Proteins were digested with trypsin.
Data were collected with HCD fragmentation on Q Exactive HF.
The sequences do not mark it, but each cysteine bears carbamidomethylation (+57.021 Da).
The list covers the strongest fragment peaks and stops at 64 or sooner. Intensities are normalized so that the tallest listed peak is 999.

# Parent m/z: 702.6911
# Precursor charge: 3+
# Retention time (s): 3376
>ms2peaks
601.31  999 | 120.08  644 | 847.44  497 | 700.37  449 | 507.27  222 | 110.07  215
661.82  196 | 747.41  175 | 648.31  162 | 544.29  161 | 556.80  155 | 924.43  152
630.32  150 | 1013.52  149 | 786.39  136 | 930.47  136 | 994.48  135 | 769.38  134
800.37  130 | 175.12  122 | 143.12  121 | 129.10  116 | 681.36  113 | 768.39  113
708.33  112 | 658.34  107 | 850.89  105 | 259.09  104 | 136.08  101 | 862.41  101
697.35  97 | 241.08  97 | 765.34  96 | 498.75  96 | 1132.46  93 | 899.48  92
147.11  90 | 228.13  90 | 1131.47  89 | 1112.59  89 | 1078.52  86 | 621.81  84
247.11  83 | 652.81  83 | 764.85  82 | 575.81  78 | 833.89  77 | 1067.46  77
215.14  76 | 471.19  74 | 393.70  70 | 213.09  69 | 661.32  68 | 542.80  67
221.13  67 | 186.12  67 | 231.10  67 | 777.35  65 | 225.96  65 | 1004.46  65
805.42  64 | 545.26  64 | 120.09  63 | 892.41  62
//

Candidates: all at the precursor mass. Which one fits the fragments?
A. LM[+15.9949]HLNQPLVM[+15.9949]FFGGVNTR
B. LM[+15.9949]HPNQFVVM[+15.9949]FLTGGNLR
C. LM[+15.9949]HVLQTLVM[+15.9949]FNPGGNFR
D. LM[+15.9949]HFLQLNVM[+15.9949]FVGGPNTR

It is D, LM[+15.9949]HFLQLNVM[+15.9949]FVGGPNTR.

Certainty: confident, 99%
Annotation: 110.07 [H immonium], 120.08 [F immonium], 175.12 [y1], 228.13 [int(LN)], 247.11 [int(VM[+15.9949])], 393.70 [b6++], 498.75 [b8-NH3++], 507.27 [b8++], 544.29 [y5], 545.26 [b4], 556.80 [b9++], 601.31 [y6], 621.81 [b10-NH3++], 630.32 [b10++], 658.34 [b5], 681.36 [prec-CH4SO+++], 700.37 [y7], 768.39 [b6-H2O], 786.39 [b6], 847.44 [y8], 899.48 [b7], 994.48 [y9], 1013.52 [b8], 1112.59 [b9]